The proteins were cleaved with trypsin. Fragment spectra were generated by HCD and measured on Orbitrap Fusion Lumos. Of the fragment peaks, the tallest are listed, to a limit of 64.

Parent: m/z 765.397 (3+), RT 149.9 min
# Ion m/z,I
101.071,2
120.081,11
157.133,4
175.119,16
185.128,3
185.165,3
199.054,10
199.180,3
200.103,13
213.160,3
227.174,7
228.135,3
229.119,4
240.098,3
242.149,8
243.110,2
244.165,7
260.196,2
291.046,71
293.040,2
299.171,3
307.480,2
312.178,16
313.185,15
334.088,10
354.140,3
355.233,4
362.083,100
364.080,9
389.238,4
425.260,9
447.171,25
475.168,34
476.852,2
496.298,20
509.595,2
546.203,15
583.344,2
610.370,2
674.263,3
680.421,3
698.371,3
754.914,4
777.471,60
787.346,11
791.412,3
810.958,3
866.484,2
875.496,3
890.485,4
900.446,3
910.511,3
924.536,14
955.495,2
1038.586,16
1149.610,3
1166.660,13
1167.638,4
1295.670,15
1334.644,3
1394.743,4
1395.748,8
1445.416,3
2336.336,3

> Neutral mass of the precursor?
2293.169 Da, where the mass equals 3 times (m/z − 1.00728).

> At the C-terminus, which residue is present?
R, that is, arginine.

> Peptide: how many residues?
20 residues long.

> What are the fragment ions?
175.119 y1, 312.178 y2, 425.260 y3, 496.298 y4, 680.421 y6, 777.471 y7, 389.238 y7²⁺, 924.536 y8, 1038.586 y9, 1166.660 y10, 1295.670 y11, 1394.743 y12, 810.958 y14²⁺, 910.511 y16²⁺, 291.046 b2, 362.083 b3, 475.168 b4, 546.203 b5, 674.263 b6, 787.346 b7, 1149.610 y10-NH3, 866.484 y15-NH3²⁺, 334.088 a3, 447.171 a4, 157.133 int AL-CO, 185.128 int AL, 185.165 int LV-CO, 199.180 int LL-CO, 200.103 int AQ, 213.160 int LV, 227.174 int LL, 229.119 int VE, 242.149 int QL, 243.110 int QN, 313.185 int LAQ, 355.233 int QLL, 101.071 imm Q, 120.081 imm F

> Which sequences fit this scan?
C[Pyro-carbamidomethyl]M[Oxidation]ALAQLLVEQNFPAIAIHR
How sure: fairly confident, 90%

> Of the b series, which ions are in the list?
b2, b3, b4, b5, b6 and b7.

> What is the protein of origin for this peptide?
ATP-dependent RNA helicase DDX39A (Ddx39a, Q8VDW0), residues 299 to 318.

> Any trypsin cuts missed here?
None present.

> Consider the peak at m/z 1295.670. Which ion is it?
Ion y11 is the peak at m/z 1295.670: the last 11 residues (EQNFPAIAIHR), charge 1+.